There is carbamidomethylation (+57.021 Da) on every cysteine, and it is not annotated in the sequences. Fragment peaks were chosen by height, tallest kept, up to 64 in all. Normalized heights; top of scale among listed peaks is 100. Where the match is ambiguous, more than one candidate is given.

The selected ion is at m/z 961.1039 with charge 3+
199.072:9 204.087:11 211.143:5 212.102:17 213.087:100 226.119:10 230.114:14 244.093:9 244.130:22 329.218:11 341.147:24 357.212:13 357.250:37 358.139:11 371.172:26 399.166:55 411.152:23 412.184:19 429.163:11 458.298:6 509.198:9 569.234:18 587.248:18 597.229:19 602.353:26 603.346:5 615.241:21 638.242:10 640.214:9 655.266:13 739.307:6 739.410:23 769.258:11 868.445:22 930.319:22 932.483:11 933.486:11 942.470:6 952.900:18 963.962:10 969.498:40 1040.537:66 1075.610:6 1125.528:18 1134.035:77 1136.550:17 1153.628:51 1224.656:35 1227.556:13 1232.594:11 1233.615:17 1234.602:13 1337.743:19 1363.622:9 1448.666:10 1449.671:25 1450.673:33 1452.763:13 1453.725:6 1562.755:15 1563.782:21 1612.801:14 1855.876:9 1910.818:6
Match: ESPDWPNEANECDLALGTEHASTPLK
P(correct): 90%
PTMs: only the fixed ones | Molecular formula: C122H185N33O46S | Calculated monoisotopic mass: 2880.2872 Da | Precursor error: +0.9 ppm | Bonds covered: 12 of 25 | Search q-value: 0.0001
Labelled peaks:
- b2-H2O, 199.072
- int. PNE, 341.147
- y3, 357.250
- int. PDW, 399.166
- b4-H2O, 411.152
- int. PNEA, 412.184
- b4, 429.163
- y4, 458.298
- a5, 587.248
- b5-H2O, 597.229
- b5, 615.241
- int. PNEANE, 655.266
- int. PDWPNE, 739.307
- y18++, 963.962
- y10, 1040.537
- y21-NH3++, 1125.528
- y21++, 1134.035
- y11, 1153.628
- y12, 1224.656
- y13, 1337.743
- y14, 1452.763
- y15, 1612.801
- y17, 1855.876

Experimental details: Organisms in this study: Aedes aegypti and Dengue virus. The proteins underwent trypsin digestion.